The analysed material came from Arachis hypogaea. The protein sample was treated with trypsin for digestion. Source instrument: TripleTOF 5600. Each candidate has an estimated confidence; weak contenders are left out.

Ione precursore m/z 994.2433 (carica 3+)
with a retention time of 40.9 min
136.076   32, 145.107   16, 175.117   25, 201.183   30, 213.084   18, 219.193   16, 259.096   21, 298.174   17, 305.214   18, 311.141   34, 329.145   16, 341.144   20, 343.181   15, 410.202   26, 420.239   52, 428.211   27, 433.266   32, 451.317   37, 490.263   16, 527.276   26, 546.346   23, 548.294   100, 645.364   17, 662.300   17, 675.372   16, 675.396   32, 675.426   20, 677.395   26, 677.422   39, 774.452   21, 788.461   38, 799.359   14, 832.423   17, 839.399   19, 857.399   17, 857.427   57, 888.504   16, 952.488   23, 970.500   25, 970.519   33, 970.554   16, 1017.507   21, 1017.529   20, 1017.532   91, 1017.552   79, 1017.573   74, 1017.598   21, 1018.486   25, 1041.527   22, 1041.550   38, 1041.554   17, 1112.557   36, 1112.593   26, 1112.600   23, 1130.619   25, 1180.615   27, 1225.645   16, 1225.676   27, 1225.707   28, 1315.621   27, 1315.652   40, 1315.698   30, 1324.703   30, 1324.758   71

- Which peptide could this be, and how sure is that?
  1. [iTRAQ8plex]-DQPPDLAALVPSGSVVLPDQPEK[iTRAQ8plex]	confident, 99%

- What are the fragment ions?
  451.317 y1, 677.422 y3, 1017.552 y6, 1130.619 y7, 970.554 y16 2+, 420.239 b1, 548.294 b2, 645.364 b3, 857.427 b5, 970.519 b6, 1041.550 b7, 1112.593 b8, 1225.676 b9, 1324.758 b10, 952.488 b6-H2O, 329.145 PSGS internal, 341.144 PDQ internal, 428.211 PSGSV internal, 305.214 cleaved tag